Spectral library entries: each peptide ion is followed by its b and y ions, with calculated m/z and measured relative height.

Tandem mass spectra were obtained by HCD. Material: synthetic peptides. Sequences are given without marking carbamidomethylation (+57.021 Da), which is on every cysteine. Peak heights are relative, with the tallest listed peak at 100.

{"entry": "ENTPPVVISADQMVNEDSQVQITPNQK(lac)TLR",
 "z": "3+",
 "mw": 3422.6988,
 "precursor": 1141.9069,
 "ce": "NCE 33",
 "mz": [175.119,244.093,464.764,737.383,850.467,928.521,1029.569,1142.653,1270.711],
 "i": [39,15,10,14,17,100,82,68,55],
 "label": ["y1","b2","y7 2+","b7","b8","y7","y8","y9","y10"]}

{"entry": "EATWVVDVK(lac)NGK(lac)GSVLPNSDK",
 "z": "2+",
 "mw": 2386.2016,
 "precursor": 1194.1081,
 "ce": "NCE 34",
 "mz": [147.113,302.135,349.172,463.215,488.214,560.267,587.282,673.352,686.351,772.420,859.452,916.473,1173.611,1287.654,1487.770,1701.865],
 "i": [4,12,13,6,6,100,10,27,4,6,5,16,17,11,10,7],
 "label": ["y1","b3","y3","y4","b4","y5","b5","y6","b6","y7","y8","y9","y11","y12","y13","y15"]}

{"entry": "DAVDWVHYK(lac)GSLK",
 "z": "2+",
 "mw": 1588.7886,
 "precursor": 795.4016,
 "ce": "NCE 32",
 "mz": [147.113,187.071,260.197,286.140,347.229,401.167,404.250,452.748,587.246,595.322,604.366,622.291,652.835,665.807,686.314,702.370,737.888,767.430,904.489,986.437,1003.557,1189.636,1243.574,1304.663,1330.606,1403.732],
 "i": [100,64,11,16,7,47,17,10,14,3,17,7,18,13,26,42,9,77,59,12,25,27,7,11,9,19],
 "label": ["y1","b2","y2","b3","y3","b4","y4","y7 2+","b5","y9 2+","y5","b10 2+","y10 2+","b11 2+","b6","y11 2+","y12 2+","y6","y7","b8","y8","y9","b10","y10","b11","y11"]}

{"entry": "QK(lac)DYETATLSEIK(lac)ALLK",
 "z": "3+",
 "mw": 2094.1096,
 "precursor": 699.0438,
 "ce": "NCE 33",
 "mz": [147.113,187.144,260.197,329.182,373.281,379.263,419.185,444.209,444.318,454.703,487.300,505.227,607.272,644.434,736.315,757.518,837.362,886.561,908.400,973.593,1009.447,1086.677,1187.725],
 "i": [27,14,27,13,19,7,5,8,38,2,3,8,13,44,31,55,19,30,18,100,12,18,10],
 "label": ["y1","y3 2+","y2","b2","y3","y6 2+","b6 2+","b3","y4","b7 2+","y8 2+","b8 2+","b4","y5","b5","y6","b6","y7","b7","y8","b8","y9","y10"]}

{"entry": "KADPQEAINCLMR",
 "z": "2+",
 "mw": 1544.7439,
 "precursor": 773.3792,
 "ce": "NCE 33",
 "mz": [175.119,200.139,306.159,315.166,412.219,419.243,540.278,567.773,579.274,616.300,669.320,673.813,693.317,740.357,806.401,853.441,877.438,1006.481,1127.515,1134.539,1231.592,1240.599,1346.619,1371.640,1417.656],
 "i": [7,5,3,42,1,2,2,1,4,15,2,2,13,2,13,2,28,24,1,10,100,1,11,1,10],
 "label": ["y1","b2","y2","b3","b4","y3","b5","y9 2+","y4","y10 2+","b6","y11 2+","y5","b7","y6","b8","y7","y8","b10","y9","y10","b11","y11","b12","y12"]}

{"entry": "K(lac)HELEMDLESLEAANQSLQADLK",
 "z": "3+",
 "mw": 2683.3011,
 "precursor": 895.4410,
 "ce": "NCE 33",
 "mz": [147.113,260.197,338.182,375.224,446.261,467.225,478.213,534.755,574.320,580.309,599.276,642.792,687.404,709.352,774.436,840.392,902.494,955.419,955.944,1016.537,1068.503,1087.574,1158.611,1197.546,1284.578,1287.654,1397.662,1526.704,1597.741,1668.779],
 "i": [31,44,26,28,31,15,20,27,29,23,20,15,22,30,52,23,20,100,6,48,53,45,61,41,34,37,8,6,6,7],
 "label": ["y1","y2","b2","y3","y4","b3","b7 2+","b8 2+","y5","b4","b9 2+","b10 2+","y6","b5","y7","b6","y8","b7","b16 2+","y9","b8","y10","y11","b9","b10","y12","b11","b12","b13","b14"]}

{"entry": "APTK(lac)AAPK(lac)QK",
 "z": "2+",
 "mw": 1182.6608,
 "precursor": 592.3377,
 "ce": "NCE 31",
 "mz": [147.113,169.097,270.145,271.153,275.171,322.192,355.198,457.769,470.261,475.287,508.293,519.285,541.298,556.819,572.340,612.335,643.377,709.388,714.414,909.504,914.531,1015.578,1037.563,1112.631],
 "i": [35,40,14,2,17,1,10,10,35,5,15,1,26,83,100,21,67,2,77,3,31,41,3,3],
 "label": ["y1","b2","b3","b5 2+","y2","y5 2+","b7 2+","y7 2+","b4","y3","y8 2+","b9 2+","b5","y9 2+","y4","b6","y5","b7","y6","b8","y7","y8","b9","y9"]}

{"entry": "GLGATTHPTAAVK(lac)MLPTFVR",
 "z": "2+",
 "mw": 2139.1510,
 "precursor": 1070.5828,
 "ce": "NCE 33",
 "mz": [171.113,175.119,228.134,299.171,619.356,638.326,732.440,820.453,863.481,907.463,921.501,978.500,1063.597,1162.665,1233.702,1304.740,1405.787,1408.725,1502.840,1521.809,1639.899,1740.947],
 "i": [2,12,5,3,12,19,6,4,6,4,2,2,10,5,11,9,8,3,100,3,9,4],
 "label": ["b2","y1","b3","b4","y5","b7","y6","y14 2+","y7","b10","y16 2+","b11","y8","y9","y10","y11","y12","b14","y13","b15","y14","y15"]}

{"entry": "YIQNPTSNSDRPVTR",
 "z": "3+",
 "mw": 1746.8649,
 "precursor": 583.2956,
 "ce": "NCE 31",
 "mz": [175.119,277.155,314.698,405.213,472.288,516.265,519.256,566.789,615.315,616.309,628.389,672.337,736.366,736.860,792.908,1229.623],
 "i": [24,14,1,9,2,24,2,16,100,23,3,73,66,51,18,1],
 "label": ["y1","b2","y5 2+","b3","y4","y9 2+","b4","y10 2+","y11 2+","b5","y5","y12 2+","y13 2+","b13 2+","y14 2+","y11"]}

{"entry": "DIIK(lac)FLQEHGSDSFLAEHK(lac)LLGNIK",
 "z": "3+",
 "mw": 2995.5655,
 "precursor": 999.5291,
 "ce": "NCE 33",
 "mz": [147.113,229.118,260.197,329.218,342.202,374.240,431.261,497.806,530.290,542.318,544.345,597.846,627.330,654.388,657.429,689.387,727.922,771.438,771.875,802.471,857.545,900.978,969.508,994.604,1034.029,1059.572,1070.521,1098.058,1123.647,1154.600,1170.579,1194.684,1227.121,1228.134,1253.652,1283.663,1307.768,1312.174,1328.193,1340.684,1369.195,1384.734,1425.737,1454.837,1455.711,1541.869,1656.896,1689.812,1743.928,1800.949,1802.896],
 "i": [36,100,16,2,35,14,58,21,6,47,40,7,7,7,43,28,4,5,3,10,37,19,44,40,7,9,5,11,25,35,11,36,7,55,5,7,17,6,29,3,9,7,3,5,6,11,5,4,5,10,7],
 "label": ["y1","b2","y2","y6 2+","b3","y3","y4","y8 2+","b8 2+","b4","y5","y10 2+","b10 2+","y11 2+","y6","b5","y12 2+","y13 2+","b13 2+","b6","y7","y16 2+","y17 2+","y8","y18 2+","b8","b18 2+","y19 2+","y9","y20 2+","b19 2+","y10","b20 2+","y21 2+","b10","b21 2+","y11","b22 2+","y22 2+","b11","b23 2+","y23 2+","b24 2+","y12","b12","y13","y14","b14","y15","y16","b15"]}